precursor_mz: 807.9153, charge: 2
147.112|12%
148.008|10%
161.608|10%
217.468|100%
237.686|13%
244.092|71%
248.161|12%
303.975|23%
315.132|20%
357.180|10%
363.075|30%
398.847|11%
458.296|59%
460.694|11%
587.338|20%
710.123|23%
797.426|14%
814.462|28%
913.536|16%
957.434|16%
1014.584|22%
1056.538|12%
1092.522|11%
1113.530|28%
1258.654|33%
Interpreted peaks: 147.11 [y1]; 248.16 [y2]; 458.30 [y4]; 587.34 [y5]; 814.46 [y7]; 913.54 [y8]; 1014.58 [y9]; 1258.65 [y11]; 244.09 [b2]; 357.18 [b3]
Shortlist:
#1 DQLDETVQVEPLTK | 99%
Modified residues: none | Chemical formula: C69H115N17O27 | Precursor mass error: +0.8 ppm | Bond coverage: 9 of 13 | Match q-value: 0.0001 | Protein: Dynactin subunit 1a isoform X1 (dctn1a, A0AC58FY45) | Location: 690-703 | Neutral mass: 1613.816 Da | Order not shown by the fragments: D1-Q2, D4-E5, Q8-V9, P11-L12

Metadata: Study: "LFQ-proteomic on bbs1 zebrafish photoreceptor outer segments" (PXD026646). The specimen is from Danio rerio. Recorded for this sample: material: photoreceptor outer segments (retina); genotype: bbs1 knockout; time: adult, 5 months; extract: sucrose gradient enriched outer segments. The sample was digested using trypsin. For these measurements the instrument was Q Exactive HF and fragmentation was done by HCD.